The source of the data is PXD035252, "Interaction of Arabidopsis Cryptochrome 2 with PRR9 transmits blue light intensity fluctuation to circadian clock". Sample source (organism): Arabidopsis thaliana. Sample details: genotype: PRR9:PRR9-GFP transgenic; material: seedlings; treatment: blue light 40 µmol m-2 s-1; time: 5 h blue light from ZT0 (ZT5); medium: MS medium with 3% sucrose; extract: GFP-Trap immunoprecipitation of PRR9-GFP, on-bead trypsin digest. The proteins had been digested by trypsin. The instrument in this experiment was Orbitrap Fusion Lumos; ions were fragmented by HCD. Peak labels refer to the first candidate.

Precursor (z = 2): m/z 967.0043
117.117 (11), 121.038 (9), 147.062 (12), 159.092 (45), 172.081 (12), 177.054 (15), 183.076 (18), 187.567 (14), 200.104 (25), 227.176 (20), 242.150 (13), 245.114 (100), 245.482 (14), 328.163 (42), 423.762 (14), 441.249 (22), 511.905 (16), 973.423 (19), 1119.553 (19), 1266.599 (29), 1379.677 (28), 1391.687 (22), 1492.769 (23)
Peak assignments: b2-NH3 183.08, b2 200.10, b3 328.16, b4 441.25, y10 1266.60, y11 1379.68, y12 1492.77
Best hit: AQQLLLNDQERDYILT
Match confidence: 90%
Mods: none | Chemical formula: C84H137N23O29 | Calculated mass: 1931.9953 Da | Precursor error: -0.6 ppm | Explained intensity: 35% | Bonds covered: 5 of 15 | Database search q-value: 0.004 | From protein: Chaperone DnaJ-domain superfamily protein (At5g22080, Q9C580) | Residues: 85-100 | Stretches of unproven order: A1-Q2, N7-T16